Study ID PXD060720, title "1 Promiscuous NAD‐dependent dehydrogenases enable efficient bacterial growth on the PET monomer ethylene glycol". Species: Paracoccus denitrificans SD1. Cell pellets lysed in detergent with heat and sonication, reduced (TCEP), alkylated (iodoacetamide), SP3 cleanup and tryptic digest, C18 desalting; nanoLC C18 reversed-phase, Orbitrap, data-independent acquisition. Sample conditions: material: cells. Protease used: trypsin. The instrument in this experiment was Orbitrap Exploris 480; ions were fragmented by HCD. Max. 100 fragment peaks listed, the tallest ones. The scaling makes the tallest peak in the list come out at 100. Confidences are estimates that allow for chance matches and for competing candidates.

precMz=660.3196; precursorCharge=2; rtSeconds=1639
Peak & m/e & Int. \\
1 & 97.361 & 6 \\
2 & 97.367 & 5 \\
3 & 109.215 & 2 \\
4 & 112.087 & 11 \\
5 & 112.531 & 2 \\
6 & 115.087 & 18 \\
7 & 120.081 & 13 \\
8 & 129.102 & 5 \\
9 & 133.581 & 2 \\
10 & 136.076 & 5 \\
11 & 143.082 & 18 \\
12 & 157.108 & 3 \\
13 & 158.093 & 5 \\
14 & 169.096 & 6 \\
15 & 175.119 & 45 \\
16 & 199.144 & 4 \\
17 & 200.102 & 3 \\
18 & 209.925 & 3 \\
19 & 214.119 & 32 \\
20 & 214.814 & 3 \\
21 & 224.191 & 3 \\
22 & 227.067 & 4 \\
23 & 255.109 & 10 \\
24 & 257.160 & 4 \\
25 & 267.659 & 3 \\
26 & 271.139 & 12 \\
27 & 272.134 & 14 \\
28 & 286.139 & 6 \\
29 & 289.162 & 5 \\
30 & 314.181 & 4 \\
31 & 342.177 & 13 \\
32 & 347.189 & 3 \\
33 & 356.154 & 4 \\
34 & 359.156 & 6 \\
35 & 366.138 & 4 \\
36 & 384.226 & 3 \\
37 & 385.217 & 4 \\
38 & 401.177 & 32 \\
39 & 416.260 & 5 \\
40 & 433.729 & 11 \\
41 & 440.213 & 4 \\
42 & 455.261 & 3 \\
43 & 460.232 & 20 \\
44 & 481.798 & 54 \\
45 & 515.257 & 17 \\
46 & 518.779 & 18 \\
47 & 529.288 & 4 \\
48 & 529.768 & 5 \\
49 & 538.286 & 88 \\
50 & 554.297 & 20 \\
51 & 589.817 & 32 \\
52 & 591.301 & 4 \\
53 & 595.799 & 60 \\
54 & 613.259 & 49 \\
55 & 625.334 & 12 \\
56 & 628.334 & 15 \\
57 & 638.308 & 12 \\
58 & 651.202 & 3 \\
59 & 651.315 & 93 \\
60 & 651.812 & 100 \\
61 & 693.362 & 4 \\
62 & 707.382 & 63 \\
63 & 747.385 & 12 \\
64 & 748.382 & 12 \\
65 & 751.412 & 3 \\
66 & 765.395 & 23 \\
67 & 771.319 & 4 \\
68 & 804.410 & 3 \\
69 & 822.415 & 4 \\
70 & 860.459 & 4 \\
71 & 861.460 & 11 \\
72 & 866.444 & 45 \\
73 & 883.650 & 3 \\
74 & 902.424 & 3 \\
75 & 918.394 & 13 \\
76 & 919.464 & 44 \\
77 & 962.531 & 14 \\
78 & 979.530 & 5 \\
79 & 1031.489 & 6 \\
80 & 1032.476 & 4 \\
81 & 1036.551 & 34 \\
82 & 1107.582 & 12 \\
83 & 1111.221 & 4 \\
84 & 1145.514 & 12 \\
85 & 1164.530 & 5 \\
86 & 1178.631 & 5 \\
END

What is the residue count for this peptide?
11 residues in total.

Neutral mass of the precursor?
1318.625 Da, which is the difference m/z − 1.00728 multiplied by 2.

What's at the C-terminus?
The residue is arginine (R).

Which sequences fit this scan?
- EDRPDGTFLNR	near certain, 99%

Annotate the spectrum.
651.812 (p-17(2+)) | 651.315 (p-18(2+)) | 538.286 (y9(2+)) | 707.382 (y6) | 595.799 (y10(2+)) | 613.259 (b5) | 175.119 (y1) | 919.464 (y8) | 401.177 (b3) | 460.232 (y8(2+)) | 272.134 (y2-17) | 918.394 (b8) | 120.081 (immonium F) | 1145.514 (b10) | 112.087 (immonium R-17) | 289.162 (y2) | 529.768 (y9-17(2+)) | 158.093 (y1-17) | 227.067 (b2-18) | 771.319 (b7) | 385.217 (y3-17) | 822.415 (y7) | 157.108 (y1-18)

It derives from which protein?
DNA gyrase subunit B (gyrB, A1AZ36), residues 183 to 193.

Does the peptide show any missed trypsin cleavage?
The peptide contains none.